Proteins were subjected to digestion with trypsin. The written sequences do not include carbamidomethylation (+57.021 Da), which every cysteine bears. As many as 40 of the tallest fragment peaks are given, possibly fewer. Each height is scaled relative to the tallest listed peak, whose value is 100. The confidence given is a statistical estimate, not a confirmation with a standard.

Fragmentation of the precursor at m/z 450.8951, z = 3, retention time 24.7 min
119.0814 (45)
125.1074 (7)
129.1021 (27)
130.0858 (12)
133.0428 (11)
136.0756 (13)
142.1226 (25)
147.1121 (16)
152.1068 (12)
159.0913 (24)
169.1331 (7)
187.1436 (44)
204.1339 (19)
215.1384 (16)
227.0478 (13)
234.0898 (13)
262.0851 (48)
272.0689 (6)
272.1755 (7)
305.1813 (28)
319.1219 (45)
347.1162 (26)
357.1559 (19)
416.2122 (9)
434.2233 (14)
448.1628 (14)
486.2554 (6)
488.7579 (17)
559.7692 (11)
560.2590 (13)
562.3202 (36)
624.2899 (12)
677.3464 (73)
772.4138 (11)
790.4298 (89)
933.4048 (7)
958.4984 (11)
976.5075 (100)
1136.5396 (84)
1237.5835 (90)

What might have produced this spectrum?
LTCWIDKETGK
Estimated confidence: confident

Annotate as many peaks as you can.
147.1121 y1, 204.1339 y2, 305.1813 y3, 434.2233 y4, 562.3202 y5, 677.3464 y6, 790.4298 y7, 976.5075 y8, 488.7579 y8^2, 1136.5396 y9, 1237.5835 y10, 215.1384 b2, 129.1021 y1-18, 130.0858 y1-17, 416.2122 y4-18, 772.4138 y7-18, 958.4984 y8-18, 559.7692 y9-18^2, 560.2590 y9-17^2, 357.1559 b3-18, 187.1436 a2, 234.0898 internal TC-28, 262.0851 internal TC, 319.1219 internal CW-28, 347.1162 internal CW, 448.1628 internal TCW, 486.2554 internal IDKE, 133.0428 imm(C(cam)), 159.0913 imm(W)

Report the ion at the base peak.
m/z: 976.5075 | Ion: y8 | Description: the last 8 residues (WIDKETGK), charge 1+